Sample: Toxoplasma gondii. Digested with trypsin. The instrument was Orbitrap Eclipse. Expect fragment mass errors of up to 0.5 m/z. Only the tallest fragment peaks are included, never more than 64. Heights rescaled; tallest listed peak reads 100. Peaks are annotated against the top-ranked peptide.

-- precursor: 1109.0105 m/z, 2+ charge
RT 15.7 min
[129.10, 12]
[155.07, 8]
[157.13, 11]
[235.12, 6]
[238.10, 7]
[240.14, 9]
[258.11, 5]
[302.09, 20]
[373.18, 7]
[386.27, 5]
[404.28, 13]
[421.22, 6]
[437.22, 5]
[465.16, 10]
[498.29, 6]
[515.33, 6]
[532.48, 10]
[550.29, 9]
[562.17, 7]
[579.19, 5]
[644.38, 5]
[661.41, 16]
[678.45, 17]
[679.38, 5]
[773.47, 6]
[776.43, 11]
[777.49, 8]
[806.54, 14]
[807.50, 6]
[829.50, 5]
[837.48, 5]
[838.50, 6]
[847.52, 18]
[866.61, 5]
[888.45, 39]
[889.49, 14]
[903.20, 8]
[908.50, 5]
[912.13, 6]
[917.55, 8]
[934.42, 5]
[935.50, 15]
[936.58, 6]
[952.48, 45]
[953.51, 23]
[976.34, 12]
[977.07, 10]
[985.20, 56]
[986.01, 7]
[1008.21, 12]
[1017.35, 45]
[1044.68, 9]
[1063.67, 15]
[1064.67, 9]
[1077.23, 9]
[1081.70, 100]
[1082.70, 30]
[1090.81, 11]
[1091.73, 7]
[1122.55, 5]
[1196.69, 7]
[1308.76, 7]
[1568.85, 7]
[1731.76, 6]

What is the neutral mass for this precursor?
First m/z − 1.00728, then × 2: 2216.006 Da.

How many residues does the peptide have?
It has 19 residues.

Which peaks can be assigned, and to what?
404.28  y3 +KEK
532.48  y4 +K
661.41  y5 +E
776.43  y6 +D
847.52  y7 +A
1081.70  y9 +PH
1196.69  y10 +D
1568.85  y13 +NEE
1731.76  y14 +Y
866.61  y14^2
1017.35  y17^2 +PGM(ox)
129.10  y1-18
258.11  y2-18
386.27  y3-18
515.33  y4-17
644.38  y5-17
829.50  y7-18
1063.67  y9-18
1308.76  y11-17
1008.21  y17-18^2
157.13  a2
1064.67  y9-18 M+1
1082.70  y9 M+1

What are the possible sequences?
1. AIPGM(ox)YNEEDPHADEKKEK, 99%

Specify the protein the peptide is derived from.
Alpha-1,4 glucan phosphorylase (TGME49_310670, S8EYF4), residues 36 to 54.

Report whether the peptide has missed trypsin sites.
2, namely after K16 and K17.